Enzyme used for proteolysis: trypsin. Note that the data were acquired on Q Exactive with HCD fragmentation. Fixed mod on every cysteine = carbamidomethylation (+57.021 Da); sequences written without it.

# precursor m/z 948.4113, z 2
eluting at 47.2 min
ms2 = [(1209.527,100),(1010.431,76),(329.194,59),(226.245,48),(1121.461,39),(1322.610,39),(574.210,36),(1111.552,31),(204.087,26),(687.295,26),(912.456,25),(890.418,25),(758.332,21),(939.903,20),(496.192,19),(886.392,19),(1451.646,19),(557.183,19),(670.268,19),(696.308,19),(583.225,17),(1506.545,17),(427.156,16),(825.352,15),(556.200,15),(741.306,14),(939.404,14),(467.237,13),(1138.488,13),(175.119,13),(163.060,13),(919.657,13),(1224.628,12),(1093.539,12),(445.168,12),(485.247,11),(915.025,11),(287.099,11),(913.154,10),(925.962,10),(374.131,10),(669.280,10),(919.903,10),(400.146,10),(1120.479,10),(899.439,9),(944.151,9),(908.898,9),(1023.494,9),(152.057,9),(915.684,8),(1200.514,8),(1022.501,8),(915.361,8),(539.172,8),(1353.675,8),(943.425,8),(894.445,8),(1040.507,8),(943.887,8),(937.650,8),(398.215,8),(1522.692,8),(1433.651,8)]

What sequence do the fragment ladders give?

Precursor (2+) at m/z 948.4113: neutral mass 1894.808 Da.

y fragments, read from the C-terminus, starting with one water and one proton (19.018):
y1 175.119: +156.101 = R
y3 329.194: +154.075 = a gap, perhaps G + P
y4 496.192: +166.998 = S(+79.97)
y5 583.225: +87.033 = S
y6 696.308: +113.083 = L/I
y7 825.352: +129.044 = E
y9 1010.431: +185.079 = a gap, perhaps A + N, or G + Q
y10 1138.488: +128.057 = Q
y11 1209.527: +71.039 = A
y12 1322.610: +113.083 = L/I
y13 1451.646: +129.036 = E
y14 1522.692: +71.046 = A
Spacing between the final y ion and MH+: 373.12 = a stretch of undetermined residues

The b series goes from the N-terminus, and its starting value is a proton (1.007):
b? 287.099: +286.092 = a stretch of undetermined residues
b? 374.131: +87.032 = S
b? 445.168: +71.037 = A
b? 574.210: +129.042 = E
b? 687.295: +113.085 = L/I
b? 758.332: +71.037 = A
b? 886.392: +128.060 = Q
b? 1200.514: +314.122 = a gap, perhaps Q + W

From these steps alone: (286.092 Da)SAELAQ(185.079 Da)ELSS(+79.97)(154.075 Da)R. Mass does not tell L from I, so L stands for either.

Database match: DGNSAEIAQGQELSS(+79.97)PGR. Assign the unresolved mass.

286.092 Da is DGN, whose residues add up to 286.091.
185.079 Da is GQ, whose residues add up to 185.080.
154.075 Da is PG, whose residues add up to 154.074.
Calculated mass 1894.806 Da; observed 1894.808 Da.

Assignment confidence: near certain
Peak labels: 175.119 y1, 287.099 b3, 329.194 y3, 374.131 b4, 398.215 y4-H3PO4, 427.156 b5-H2O, 445.168 b5, 485.247 y5-H3PO4, 496.192 y4, 556.200 b6-H2O, 557.183 b6-NH3, 574.210 b6, 583.225 y5, 669.280 b7-H2O, 670.268 b7-NH3, 687.295 b7, 696.308 y6, 741.306 b8-NH3, 758.332 b8, 825.352 y7, 886.392 b9, 912.456 y9-H3PO4, 939.404 parent-H2O++, 939.903 parent-NH3++, 1010.431 y9, 1040.507 y10-H3PO4, 1111.552 y11-H3PO4, 1120.479 y10-H2O, 1121.461 y10-NH3, 1138.488 y10, 1200.514 b12, 1209.527 y11, 1224.628 y12-H3PO4, 1322.610 y12, 1353.675 y13-H3PO4, 1433.651 y13-H2O, 1451.646 y13, 1522.692 y14